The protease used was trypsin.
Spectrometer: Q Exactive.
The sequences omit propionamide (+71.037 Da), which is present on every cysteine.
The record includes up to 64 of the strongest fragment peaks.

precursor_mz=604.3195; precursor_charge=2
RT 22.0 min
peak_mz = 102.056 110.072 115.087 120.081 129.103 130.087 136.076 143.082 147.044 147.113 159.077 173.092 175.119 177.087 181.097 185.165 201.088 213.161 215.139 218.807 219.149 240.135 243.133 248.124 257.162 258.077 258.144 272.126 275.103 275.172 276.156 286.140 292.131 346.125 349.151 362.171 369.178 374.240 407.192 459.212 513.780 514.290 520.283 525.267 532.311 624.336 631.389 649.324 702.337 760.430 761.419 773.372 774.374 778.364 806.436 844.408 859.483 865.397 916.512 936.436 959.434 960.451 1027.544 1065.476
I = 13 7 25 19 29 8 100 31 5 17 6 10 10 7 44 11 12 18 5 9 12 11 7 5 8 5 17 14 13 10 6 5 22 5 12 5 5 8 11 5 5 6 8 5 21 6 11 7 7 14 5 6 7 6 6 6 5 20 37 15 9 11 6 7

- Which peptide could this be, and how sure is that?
  YQGVEVGTVQK
Est. probability: 99%

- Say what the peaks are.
  102.056 Imm-E, 129.103 y1-H2O, 130.087 y1-NH3, 136.076 Imm-Y, 147.113 y1, 257.162 y2-H2O, 258.144 y2-NH3, 275.103 b2-NH3, 275.172 y2, 286.140 int GVE, 292.131 b2, 349.151 b3, 374.240 y3, 513.780 y10-H2O++, 532.311 y5, 760.430 y7, 859.483 y8, 916.512 y9, 1027.544 y10-NH3